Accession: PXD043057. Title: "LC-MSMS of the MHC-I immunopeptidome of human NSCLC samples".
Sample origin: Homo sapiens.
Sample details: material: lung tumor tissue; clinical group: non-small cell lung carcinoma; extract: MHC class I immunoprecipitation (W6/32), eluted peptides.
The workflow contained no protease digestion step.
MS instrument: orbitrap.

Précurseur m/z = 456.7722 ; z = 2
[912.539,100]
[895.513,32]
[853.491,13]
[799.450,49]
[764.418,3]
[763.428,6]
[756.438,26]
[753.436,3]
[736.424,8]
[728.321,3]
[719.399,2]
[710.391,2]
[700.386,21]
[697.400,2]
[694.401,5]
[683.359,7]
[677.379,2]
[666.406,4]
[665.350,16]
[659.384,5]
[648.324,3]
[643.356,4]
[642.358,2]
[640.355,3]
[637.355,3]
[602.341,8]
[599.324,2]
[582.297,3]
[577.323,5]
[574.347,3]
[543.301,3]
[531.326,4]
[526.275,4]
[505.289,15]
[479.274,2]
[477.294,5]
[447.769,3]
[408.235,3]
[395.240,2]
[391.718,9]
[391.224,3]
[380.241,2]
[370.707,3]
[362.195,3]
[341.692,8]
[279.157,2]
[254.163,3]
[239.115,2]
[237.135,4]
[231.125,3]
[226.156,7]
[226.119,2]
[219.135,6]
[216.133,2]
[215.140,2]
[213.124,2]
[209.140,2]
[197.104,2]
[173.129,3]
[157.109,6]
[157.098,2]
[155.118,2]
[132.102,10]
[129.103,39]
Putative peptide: RPQSGRVL, confident
Mass error: -0.3 ppm | Share of listed intensity explained: 39% | Cleavages seen: 6 of 7 | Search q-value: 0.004 | Taxon: Homo sapiens | Neutral mass: 911.530 Da | Order not fixed by the main ion series: S4-G5
Interpreted peaks:
m/z 132.102: y1
m/z 237.135: b2-NH3
m/z 254.163: b2
m/z 341.692: b6++
m/z 391.224: b7++
m/z 447.769: precursor-H2O++
m/z 526.275: b5
m/z 531.326: y5
m/z 642.358: y6-NH3
m/z 659.384: y6
m/z 665.350: b6-NH3
m/z 756.438: y7
m/z 763.428: b7-H2O
m/z 764.418: b7-NH3
m/z 912.539: precursor